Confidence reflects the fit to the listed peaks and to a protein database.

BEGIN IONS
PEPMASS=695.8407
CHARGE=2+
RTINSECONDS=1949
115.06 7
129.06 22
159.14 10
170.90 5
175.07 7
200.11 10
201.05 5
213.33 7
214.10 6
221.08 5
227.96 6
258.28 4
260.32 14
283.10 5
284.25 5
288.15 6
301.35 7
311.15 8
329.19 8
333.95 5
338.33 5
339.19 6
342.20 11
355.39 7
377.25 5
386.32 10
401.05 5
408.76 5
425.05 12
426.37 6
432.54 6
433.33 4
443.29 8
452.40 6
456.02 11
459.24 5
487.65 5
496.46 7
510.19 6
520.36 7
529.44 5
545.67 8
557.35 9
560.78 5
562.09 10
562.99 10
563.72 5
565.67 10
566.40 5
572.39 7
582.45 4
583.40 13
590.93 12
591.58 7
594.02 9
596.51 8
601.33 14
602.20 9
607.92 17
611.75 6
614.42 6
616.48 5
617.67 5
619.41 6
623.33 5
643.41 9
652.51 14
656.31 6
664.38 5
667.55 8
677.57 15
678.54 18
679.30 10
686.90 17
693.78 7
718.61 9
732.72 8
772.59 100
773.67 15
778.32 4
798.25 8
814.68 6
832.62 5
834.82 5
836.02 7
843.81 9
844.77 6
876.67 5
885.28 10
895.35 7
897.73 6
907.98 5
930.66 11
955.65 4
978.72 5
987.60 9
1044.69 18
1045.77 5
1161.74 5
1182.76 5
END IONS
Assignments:
y3+ +AMR	377.25
y7+	772.59
y9+ +SA	930.66
y10+ +G	987.60
y11+ +G	1044.69
y12++ +S	566.40
b2+ +TG	159.14
b3+ +T	260.32
b8+	619.41
y13-H2O++	607.92
b5-H2O+	386.32
b6-H2O+	443.29
b8-H2O+	601.33
a7+	520.36
parent-H2O++	686.90
y7+ 13C	773.67
y11+ 13C	1045.77
Call: TGTSGGSAPLGQAMR - almost certain, 99%
PTMs: none
Formula: C55H95N19O21S
Monoisotopic mass: 1389.6671 Da
Precursor mass error: -0.2 ppm
Matched intensity: 31%
Bond coverage: 7 of 14
Precursor neutral mass: 1389.667 Da

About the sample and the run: The sample was sourced from Methylorubrum extorquens PA1. Recorded for this sample: strain: PA1; material: bacterial cells. Proteins were subjected to digestion with trypsin. The mass spectrometer used was Orbitrap Fusion, with HCD as the fragmentation method. Fragments were measured at unit resolution, so match them within 0.5 m/z.